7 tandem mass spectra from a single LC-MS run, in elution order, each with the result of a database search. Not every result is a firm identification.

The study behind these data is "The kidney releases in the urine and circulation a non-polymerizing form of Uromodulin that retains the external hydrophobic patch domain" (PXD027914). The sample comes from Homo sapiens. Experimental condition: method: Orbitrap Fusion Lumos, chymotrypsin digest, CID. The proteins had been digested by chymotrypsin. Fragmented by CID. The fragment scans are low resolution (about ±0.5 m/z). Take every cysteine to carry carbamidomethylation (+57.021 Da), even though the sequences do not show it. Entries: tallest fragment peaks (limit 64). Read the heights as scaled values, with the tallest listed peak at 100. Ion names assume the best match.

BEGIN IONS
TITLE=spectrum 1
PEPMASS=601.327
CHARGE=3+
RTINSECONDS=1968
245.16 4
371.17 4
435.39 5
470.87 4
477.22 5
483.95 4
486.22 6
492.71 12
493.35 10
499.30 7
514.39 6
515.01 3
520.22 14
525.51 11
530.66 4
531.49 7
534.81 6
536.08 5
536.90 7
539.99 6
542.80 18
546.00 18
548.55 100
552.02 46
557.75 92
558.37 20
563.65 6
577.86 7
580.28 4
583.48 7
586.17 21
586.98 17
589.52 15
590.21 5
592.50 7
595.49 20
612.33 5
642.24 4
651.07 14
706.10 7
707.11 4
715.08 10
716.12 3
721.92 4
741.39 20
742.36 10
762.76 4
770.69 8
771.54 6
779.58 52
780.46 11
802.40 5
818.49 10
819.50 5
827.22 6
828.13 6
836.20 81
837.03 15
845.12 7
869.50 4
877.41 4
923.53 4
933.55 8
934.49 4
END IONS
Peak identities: 245.16 y2; 492.71 b8++; 499.30 b4; 520.22 b13+++; 525.51 y13+++; 531.49 y9++; 557.75 b14+++; 651.07 b11++; 715.08 b12++; 741.39 b6; 742.36 b6 M+1; 770.69 b13-H2O++; 779.58 b13++; 818.49 y7; 819.50 y7 M+1; 836.20 b14++; 845.12 y14++; 869.50 b7; 933.55 y8; 934.49 y8 M+1
Assignment: LDRNLEKN(+0.98)STKQEIL
Posterior probability: 95%
Competing matches: none found
Theoretical neutral mass: 1800.9581 Da | Organism: Homo sapiens

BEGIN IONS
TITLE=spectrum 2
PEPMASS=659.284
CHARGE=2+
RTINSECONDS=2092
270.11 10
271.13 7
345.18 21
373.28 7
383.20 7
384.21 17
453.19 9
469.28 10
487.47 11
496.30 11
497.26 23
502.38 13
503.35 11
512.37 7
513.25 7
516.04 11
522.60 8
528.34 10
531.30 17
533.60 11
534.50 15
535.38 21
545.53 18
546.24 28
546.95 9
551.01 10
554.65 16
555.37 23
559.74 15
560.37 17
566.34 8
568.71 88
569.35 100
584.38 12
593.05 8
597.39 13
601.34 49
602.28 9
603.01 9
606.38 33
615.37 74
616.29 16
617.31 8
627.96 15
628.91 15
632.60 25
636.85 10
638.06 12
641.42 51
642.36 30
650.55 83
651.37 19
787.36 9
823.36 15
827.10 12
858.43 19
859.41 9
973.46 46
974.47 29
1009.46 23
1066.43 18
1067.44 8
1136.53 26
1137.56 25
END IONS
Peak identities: 345.18 y2; 513.25 y4-H2O; 531.30 y4; 568.71 b10++; 650.55 precursor-H2O++; 787.36 b7; 858.43 b8; 859.41 b8 M+1; 973.46 b9; 974.47 b9 M+1; 1136.53 b10
Assignment: GLRSEDEADYY
Posterior probability: 75%
Competing matches: none found

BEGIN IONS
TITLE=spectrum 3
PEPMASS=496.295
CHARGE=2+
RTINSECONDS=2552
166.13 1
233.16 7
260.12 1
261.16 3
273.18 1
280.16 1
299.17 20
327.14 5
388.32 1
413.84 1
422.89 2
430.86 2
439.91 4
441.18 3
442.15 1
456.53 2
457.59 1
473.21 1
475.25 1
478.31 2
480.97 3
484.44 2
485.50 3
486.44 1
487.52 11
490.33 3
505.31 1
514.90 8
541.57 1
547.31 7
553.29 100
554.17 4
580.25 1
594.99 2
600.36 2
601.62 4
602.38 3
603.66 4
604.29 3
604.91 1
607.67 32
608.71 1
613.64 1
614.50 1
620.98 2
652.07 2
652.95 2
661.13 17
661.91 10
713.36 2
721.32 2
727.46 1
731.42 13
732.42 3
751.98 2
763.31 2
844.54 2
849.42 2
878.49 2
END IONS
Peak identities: 233.16 a2; 261.16 b2; 422.89 y7++; 487.52 precursor-H2O++; 604.29 b5; 731.42 y6; 732.42 b6
Assignment: FLEDVKKL
Posterior probability: 90%
Competing matches: none found
Theoretical neutral mass: 990.5750 Da | Organism: Homo sapiens

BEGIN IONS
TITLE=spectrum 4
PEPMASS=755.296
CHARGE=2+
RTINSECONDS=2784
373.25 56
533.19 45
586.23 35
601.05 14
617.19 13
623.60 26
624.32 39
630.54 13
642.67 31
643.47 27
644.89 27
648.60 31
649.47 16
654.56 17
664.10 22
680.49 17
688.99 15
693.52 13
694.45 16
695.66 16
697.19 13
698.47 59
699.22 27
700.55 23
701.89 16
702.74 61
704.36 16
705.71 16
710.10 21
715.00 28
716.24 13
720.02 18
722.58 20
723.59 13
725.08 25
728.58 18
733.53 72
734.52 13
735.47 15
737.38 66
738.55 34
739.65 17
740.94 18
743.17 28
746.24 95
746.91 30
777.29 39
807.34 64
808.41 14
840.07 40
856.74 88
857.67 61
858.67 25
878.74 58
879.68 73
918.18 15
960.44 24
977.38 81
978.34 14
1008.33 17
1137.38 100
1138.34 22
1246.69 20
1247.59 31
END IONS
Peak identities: 373.25 y4; 533.19 b5; 733.53 y7; 734.52 y7 M+1; 746.24 precursor-H2O++; 777.29 b7; 977.38 y9; 978.34 y9 M+1; 1008.33 b9; 1137.38 b10; 1138.34 b10 M+1
Assignment: GCTDVDECAEPGLS
Posterior probability: 90%
Competing matches: none found
Theoretical neutral mass: 1508.5759 Da | Organism: Homo sapiens

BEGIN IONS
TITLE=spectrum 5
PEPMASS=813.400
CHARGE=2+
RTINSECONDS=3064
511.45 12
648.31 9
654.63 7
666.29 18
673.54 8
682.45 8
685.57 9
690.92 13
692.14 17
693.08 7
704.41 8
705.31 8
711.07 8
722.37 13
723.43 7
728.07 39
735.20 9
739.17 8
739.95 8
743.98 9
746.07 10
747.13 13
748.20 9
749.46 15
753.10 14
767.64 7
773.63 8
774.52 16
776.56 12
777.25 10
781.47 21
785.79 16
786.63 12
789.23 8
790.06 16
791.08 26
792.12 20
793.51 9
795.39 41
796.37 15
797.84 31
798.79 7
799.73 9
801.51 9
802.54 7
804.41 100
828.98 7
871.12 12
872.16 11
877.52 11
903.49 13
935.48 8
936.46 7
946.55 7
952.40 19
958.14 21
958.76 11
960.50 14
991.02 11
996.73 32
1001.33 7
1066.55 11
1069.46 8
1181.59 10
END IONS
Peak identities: 673.54 y6; 774.52 y7; 804.41 precursor-H2O++; 903.49 y8; 935.48 b8-H2O; 1066.55 y9; 1181.59 y10
Assignment: EITTDYETQEGVIK
Posterior probability: 90%
Competing matches: none found
Theoretical neutral mass: 1624.7832 Da | Organism: Homo sapiens

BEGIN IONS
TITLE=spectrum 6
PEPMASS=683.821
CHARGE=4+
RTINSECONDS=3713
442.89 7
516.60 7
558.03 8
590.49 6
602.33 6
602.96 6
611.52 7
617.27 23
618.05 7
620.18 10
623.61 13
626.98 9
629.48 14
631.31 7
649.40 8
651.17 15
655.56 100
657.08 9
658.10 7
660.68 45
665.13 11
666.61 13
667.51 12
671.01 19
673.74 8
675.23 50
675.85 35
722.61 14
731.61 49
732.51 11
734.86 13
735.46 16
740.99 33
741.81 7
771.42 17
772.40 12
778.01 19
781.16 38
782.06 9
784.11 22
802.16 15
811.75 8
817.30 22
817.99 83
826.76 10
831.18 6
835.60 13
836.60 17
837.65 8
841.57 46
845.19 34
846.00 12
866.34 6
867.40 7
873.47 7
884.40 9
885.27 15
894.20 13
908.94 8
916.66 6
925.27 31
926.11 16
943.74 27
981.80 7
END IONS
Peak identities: 602.33 y11++; 731.61 y13++; 740.99 y19+++; 771.42 b7; 781.16 y14++; 845.19 y15++; 866.34 b8-H2O; 867.40 b8-NH3; 884.40 b8; 925.27 y16++
Assignment: NPATEEELCQVEEGDKEDVDKAVK
Posterior probability: 99%
Competing matches: none found
Theoretical neutral mass: 2731.2494 Da | Organism: Homo sapiens

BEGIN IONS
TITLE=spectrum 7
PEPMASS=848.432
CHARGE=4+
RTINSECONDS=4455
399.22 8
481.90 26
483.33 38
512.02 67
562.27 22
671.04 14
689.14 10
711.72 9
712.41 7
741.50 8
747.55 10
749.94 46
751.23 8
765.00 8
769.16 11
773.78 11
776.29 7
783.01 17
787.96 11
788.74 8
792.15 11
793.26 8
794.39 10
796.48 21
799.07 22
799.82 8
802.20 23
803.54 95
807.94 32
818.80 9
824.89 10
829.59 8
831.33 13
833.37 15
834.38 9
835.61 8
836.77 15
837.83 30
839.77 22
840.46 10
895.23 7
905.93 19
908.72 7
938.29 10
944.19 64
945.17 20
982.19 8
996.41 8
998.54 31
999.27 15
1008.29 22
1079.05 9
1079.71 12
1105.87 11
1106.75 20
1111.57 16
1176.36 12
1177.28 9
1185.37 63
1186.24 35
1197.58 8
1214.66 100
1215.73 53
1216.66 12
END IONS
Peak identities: 399.22 b3; 481.90 y7++; 483.33 b4-NH3; 512.02 b9++; 562.27 y4; 689.14 b13++ or y11++; 802.20 b15++; 895.23 y15++; 944.19 b26+++; 998.54 y27+++; 999.27 b19-H2O++ or y17-H2O++; 1008.29 b19++ or y17++; 1079.05 y29+++; 1079.71 b10; 1185.37 y21++
Assignment: RLETRPGPDGTPVPELVVTGELDREN(+0.98)RSHY
Posterior probability: 80%
Competing matches: none found